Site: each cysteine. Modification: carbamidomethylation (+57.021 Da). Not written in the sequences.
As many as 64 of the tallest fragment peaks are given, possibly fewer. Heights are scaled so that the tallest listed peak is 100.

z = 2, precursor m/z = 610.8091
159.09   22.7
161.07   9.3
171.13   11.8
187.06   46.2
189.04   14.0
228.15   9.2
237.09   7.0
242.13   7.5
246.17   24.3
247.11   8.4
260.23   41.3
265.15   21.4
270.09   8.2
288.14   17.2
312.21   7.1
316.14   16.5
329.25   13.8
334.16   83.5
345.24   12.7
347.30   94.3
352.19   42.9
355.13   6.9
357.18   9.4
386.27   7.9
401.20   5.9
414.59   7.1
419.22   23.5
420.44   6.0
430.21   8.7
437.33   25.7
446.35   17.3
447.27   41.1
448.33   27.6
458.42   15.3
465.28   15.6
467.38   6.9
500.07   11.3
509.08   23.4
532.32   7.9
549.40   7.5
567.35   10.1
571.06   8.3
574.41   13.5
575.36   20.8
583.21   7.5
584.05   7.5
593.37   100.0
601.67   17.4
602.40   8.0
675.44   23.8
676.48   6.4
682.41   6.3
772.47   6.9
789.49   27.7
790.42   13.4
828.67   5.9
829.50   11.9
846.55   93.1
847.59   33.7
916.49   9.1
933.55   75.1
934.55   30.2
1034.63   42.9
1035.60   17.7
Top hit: GETSGNTQTVVK, 99%
Precursor mass error: -0.7 ppm
Intensity explained: 46%
Cleavages seen: 9 of 11
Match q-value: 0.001
Neutral mass: 1219.604 Da
Fragment matches: y2 +VK (246.17), y3 +V (345.24), y4 +T (446.35), y5 +Q (574.41), y6 +T (675.44), y7 +N (789.49), y8 +G (846.55), y9 +S (933.55), y9²⁺ (467.38), y10 +T (1034.63), b2 +GE (187.06), b3 +T (288.14), y2-H2O (228.15), y7-NH3 (772.47), y7-H2O²⁺ (386.27), y8-NH3 (829.50), y9-NH3 (916.49), b3-H2O (270.09), b4-H2O (357.18), a2 (159.09), a3 (260.23), prec-H2O²⁺ (601.67), y6 13C (676.48), y7 13C (790.42), y8 13C (847.59), y9 13C (934.55), y10 13C (1035.60)

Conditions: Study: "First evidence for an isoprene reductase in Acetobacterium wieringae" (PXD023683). Conditions of this sample: organism: enrichment culture (Acetobacterium wieringae and Comamonas sp.); material: cells; medium: H2/bicarbonate minimal medium; treatment: isoprene; time: 10 days. Digestion enzyme: trypsin. The peptide ions were fragmented by HCD; the mass spectrometer was Orbitrap Fusion Lumos. The fragment scans are low resolution (about ±0.5 m/z).